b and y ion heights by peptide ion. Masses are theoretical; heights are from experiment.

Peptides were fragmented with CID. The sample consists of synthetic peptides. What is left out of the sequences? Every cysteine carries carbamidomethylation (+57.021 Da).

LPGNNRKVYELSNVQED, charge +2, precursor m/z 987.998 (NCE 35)
(382.208,2) b4
(391.146,6) y3
(440.262,1) b8 2+
(490.214,2) y4
(496.251,3) b5
(521.793,1) b9 2+
(586.315,5) b10 2+
(604.257,3) y5
(642.857,6) b11 2+
(652.353,7) b6
(662.325,1) y11 2+
(686.373,5) b12 2+
(691.289,4) y6
(740.376,4) y12 2+
(743.394,12) b13 2+
(780.448,17) b7
(792.928,51) b14 2+
(797.397,3) y13 2+
(804.373,13) y7
(854.418,20) y14 2+
(856.958,59) b15 2+
(879.516,38) b8
(882.929,44) y15 2+
(921.479,100) b16 2+
(931.456,33) y16 2+
(933.416,10) y8
(1042.579,25) b9
(1096.479,13) y9
(1171.622,40) b10
(1195.548,5) y10
(1284.706,48) b11
(1323.643,5) y11
(1371.738,11) b12
(1479.744,3) y12
(1485.781,6) b13
(1584.849,26) b14
(1593.787,1) y13
(1707.830,1) y14
(1764.851,3) y15

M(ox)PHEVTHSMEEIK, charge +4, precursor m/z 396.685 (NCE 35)
(147.113,6) y1
(195.123,2) y3 2+
(245.095,3) b2
(256.102,2) b4 2+
(259.645,3) y4 2+
(260.197,48) y2
(283.462,2) b7 3+
(291.809,4) y7 3+
(305.636,1) b5 2+
(312.473,6) b8 3+
(325.165,4) y5 2+
(325.492,4) y8 3+
(356.153,8) b9 3+
(356.160,8) b6 2+
(358.515,4) y9 3+
(368.681,9) y6 2+
(382.154,13) b3
(389.239,15) y3
(399.167,1) b10 3+
(424.690,8) b7 2+
(437.210,4) y7 2+
(442.181,29) b11 3+
(447.215,6) y11 3+
(468.206,6) b8 2+
(479.566,100) y12 3+
(479.876,100) b12 3+
(487.734,30) y8 2+
(511.197,2) b4
(518.282,21) y4
(533.726,4) b9 2+
(537.268,7) y9 2+
(598.247,26) b10 2+
(601.790,6) y10 2+
(610.265,1) b5
(649.323,4) y5
(662.768,11) b11 2+
(670.319,1) y11 2+
(711.313,1) b6
(718.846,1) y12 2+
(719.310,1) b12 2+
(736.355,2) y6
(848.372,1) b7
(935.404,1) b8
(974.461,1) y8

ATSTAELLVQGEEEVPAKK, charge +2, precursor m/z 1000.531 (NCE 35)
(346.245,2) y3
(361.172,1) b4
(432.209,2) b5
(443.298,100) y4
(542.366,15) y5
(557.791,2) y10 2+
(561.251,4) b6
(607.325,1) y11 2+
(671.409,10) y6
(674.336,11) b7
(720.409,4) y13 2+
(787.420,19) b8
(800.451,17) y7
(820.449,4) y15 2+
(870.973,8) y16 2+
(886.488,26) b9
(914.489,15) y17 2+
(927.478,5) b18 2+
(929.494,13) y8
(965.012,7) y18 2+
(986.515,68) y9
(1014.547,10) b10
(1071.568,6) b11
(1114.574,56) y10
(1200.611,8) b12
(1213.642,80) y11
(1326.726,50) y12
(1329.653,7) b13
(1439.810,21) y13
(1458.696,13) b14
(1557.764,31) b15
(1568.853,9) y14
(1639.890,3) y15
(1654.817,1) b16
(1725.854,2) b17
(1740.938,1) y16
(1827.970,1) y17
(1853.949,1) b18

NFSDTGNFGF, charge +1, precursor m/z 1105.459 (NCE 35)
(349.151,1) b3
(370.176,2) y3
(464.178,2) b4
(484.219,1) y4
(541.241,4) y5
(565.225,6) b5
(622.247,16) b6
(642.288,16) y6
(736.290,21) b7
(757.315,10) y7
(844.347,31) y8
(883.358,100) b8
(940.380,25) b9
(991.416,10) y9

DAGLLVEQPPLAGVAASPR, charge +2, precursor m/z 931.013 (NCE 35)
(272.172,1) y2
(357.177,3) b4
(359.204,5) y3
(421.248,1) y9 2+
(430.241,2) y4
(470.261,7) b5
(501.278,8) y5
(518.301,1) y11 2+
(569.329,17) b6
(582.330,1) y12 2+
(600.346,2) y6
(646.852,1) y13 2+
(657.368,9) y7
(696.386,1) y14 2+
(698.372,17) b7
(728.405,5) y8
(752.928,7) y15 2+
(809.470,7) y16 2+
(826.430,55) b8
(841.489,1) y9
(873.499,1) y18 2+
(923.483,3) b9
(938.542,2) y10
(1020.536,1) b10
(1035.595,100) y11
(1133.620,2) b11
(1163.653,19) y12
(1204.657,5) b12
(1261.679,1) b13
(1292.696,22) y13
(1360.747,8) b14
(1391.764,9) y14
(1431.784,2) b15
(1502.821,7) b16
(1504.848,2) y15
(1589.853,4) b17
(1617.932,1) y16
(1686.906,1) b18

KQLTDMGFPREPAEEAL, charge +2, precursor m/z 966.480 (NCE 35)
(332.182,1) y3
(370.245,3) b3
(461.224,1) y4
(461.229,1) b8 2+
(471.293,2) b4
(506.259,1) y9 2+
(532.261,1) y5
(586.320,29) b5
(608.304,1) y11 2+
(629.314,14) y6
(652.327,2) b11 2+
(717.360,8) b6
(731.338,1) y13 2+
(736.372,8) b13 2+
(758.357,3) y7
(774.381,6) b7
(800.893,33) b14 2+
(838.403,1) y15 2+
(865.414,54) b15 2+
(900.933,78) b16 2+
(902.433,23) y16 2+
(914.458,5) y8
(921.450,43) b8
(1011.511,100) y9
(1018.503,2) b9
(1158.579,17) y10
(1174.604,6) b10
(1215.600,39) y11
(1303.646,21) b11
(1346.641,62) y12
(1400.699,1) b12
(1461.668,12) y13
(1471.736,3) b13
(1562.716,16) y14
(1600.779,2) b14
(1675.800,18) y15
(1729.821,1) b15
(1800.859,1) b16
(1803.858,3) y16

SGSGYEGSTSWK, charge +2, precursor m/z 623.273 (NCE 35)
(232.093,4) b3
(289.114,3) b4
(333.166,9) y6 2+
(333.192,9) y2
(397.688,1) y7 2+
(420.224,14) y3
(452.178,19) b5
(479.219,6) y8 2+
(507.730,3) y9 2+
(521.272,16) y4
(551.246,49) y10 2+
(579.757,6) y11 2+
(581.220,23) b6
(608.304,13) y5
(638.242,1) b7
(665.325,95) y6
(725.274,4) b8
(794.368,100) y7
(826.321,3) b9
(913.353,4) b10
(957.431,28) y8
(1014.453,34) y9
(1099.433,6) b11
(1101.485,6) y10
(1158.506,1) y11

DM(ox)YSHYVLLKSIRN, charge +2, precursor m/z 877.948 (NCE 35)
(263.070,1) b2
(289.162,1) y2
(402.246,2) y3
(422.274,2) y7 2+
(426.133,2) b3
(489.278,8) y4
(513.165,5) b4
(513.224,5) b8 2+
(553.340,2) y9 2+
(569.766,2) b9 2+
(617.373,30) y5
(621.870,4) y10 2+
(633.813,6) b10 2+
(650.224,6) b5
(665.385,6) y11 2+
(677.329,7) b11 2+
(730.457,10) y6
(811.922,100) b13 2+
(813.287,51) b6
(820.435,82) y13 2+
(843.541,14) y7
(912.356,8) b7
(942.609,14) y8
(1025.440,7) b8
(1105.673,10) y9
(1138.524,11) b9
(1242.732,4) y10
(1266.619,4) b10
(1329.764,3) y11
(1353.651,1) b11
(1466.735,1) b12
(1492.827,1) y12

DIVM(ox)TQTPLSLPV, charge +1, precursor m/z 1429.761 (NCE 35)
(415.255,1) y4
(475.222,1) b4
(528.339,1) y5
(576.270,1) b5
(625.392,7) y6
(704.328,1) b6
(726.440,2) y7
(805.376,8) b7
(854.498,1) y8
(902.429,1) b8
(955.546,1) y9
(1015.513,6) b9
(1102.545,11) b10
(1102.581,11) y10
(1201.650,1) y11
(1215.629,100) b11
(1312.682,1) b12
(1314.734,1) y12

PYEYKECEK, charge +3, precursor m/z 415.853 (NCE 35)
(147.113,7) y1
(261.123,16) b2
(276.155,2) y2
(283.118,2) y4 2+
(341.166,3) b5 2+
(347.165,4) y5 2+
(390.166,26) b3
(405.687,11) b6 2+
(428.697,46) y6 2+
(436.186,11) y3
(485.702,6) b7 2+
(493.218,25) y7 2+
(550.224,20) b8 2+
(553.229,11) b4
(565.229,25) y4
(574.750,100) y8 2+
(681.324,2) b5
(693.324,5) y5
(810.367,1) b6
(856.387,6) y6
(970.398,1) b7
(985.430,1) y7